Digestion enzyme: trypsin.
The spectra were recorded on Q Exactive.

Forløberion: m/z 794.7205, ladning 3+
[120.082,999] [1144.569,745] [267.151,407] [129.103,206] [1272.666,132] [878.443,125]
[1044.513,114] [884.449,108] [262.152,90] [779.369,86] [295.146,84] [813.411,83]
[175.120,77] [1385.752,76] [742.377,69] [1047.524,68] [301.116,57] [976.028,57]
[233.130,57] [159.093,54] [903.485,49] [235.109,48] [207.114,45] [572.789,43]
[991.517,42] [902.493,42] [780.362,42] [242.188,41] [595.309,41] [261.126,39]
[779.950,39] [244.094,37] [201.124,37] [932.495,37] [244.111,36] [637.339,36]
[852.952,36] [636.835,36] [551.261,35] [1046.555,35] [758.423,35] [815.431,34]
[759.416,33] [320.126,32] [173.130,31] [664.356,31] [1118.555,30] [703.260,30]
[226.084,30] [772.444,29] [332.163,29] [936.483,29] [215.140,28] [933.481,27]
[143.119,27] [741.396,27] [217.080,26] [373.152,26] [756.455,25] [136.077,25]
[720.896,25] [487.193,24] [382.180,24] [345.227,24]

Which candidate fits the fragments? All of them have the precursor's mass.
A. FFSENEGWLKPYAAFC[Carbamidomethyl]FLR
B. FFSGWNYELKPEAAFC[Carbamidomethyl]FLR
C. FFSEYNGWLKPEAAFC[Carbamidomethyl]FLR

FFSENEGWLKPYAAFC[Carbamidomethyl]FLR, choice A. Matching the b and y ions to the spectrum gives 15 for A, 8 for B and 9 for C.

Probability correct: 99%
Fragment matches: 120.08 immonium F, 136.08 immonium Y, 159.09 immonium W, 175.12 y1, 207.11 int. FS-CO, 226.08 int. EN-H2O, 233.13 int. PY-CO, 235.11 int. FS, 242.19 int. LK, 244.09 int. EN, 244.11 int. GW, 261.13 int. PY, 267.15 a2, 295.15 b2, 301.12 int. NEG, 332.16 int. PYA, 373.15 int. EGW, 382.18 b3, 572.79 y9++, 595.31 y4, 636.84 y10++, 637.34 y10++ M+1, 742.38 y5, 813.41 y6, 884.45 y7, 936.48 y15++, 1044.51 y17++, 1047.52 y8, 1144.57 y9, 1272.67 y10, 1385.75 y11